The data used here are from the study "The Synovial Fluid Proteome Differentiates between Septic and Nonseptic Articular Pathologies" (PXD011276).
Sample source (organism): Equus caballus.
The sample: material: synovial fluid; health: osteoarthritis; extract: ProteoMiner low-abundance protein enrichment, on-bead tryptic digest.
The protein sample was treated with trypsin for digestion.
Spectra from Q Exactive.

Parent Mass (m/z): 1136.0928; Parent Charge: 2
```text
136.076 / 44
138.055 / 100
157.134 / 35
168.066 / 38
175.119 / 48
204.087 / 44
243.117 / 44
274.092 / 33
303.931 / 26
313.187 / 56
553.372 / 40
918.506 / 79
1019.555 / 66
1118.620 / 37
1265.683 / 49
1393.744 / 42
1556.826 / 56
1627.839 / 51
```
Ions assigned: y(1) +R (175.119), y(8) (918.506), y(9) +T (1019.555), y(10) +V (1118.620), y(11) +F (1265.683), y(12) +Q (1393.744), y(13) +Y (1556.826), y(14) +A (1627.839), b(3) +ALQ (313.187), a(2) (157.134), imm(Y) (136.076)
Top hit: ALQMSLAYQFVTPLTSMTIR
Chance of being right: 90%
Modifications: none | Theoretical neutral mass: 2270.1803 Da | Precursor error: -4.1 ppm | Share of listed intensity explained: 63% | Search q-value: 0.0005 | Protein: Inter-alpha-trypsin inhibitor heavy chain H1 (ITIH1, A0A9L0S1S1) | Location: 592-611 | Neutral mass: 2270.171 Da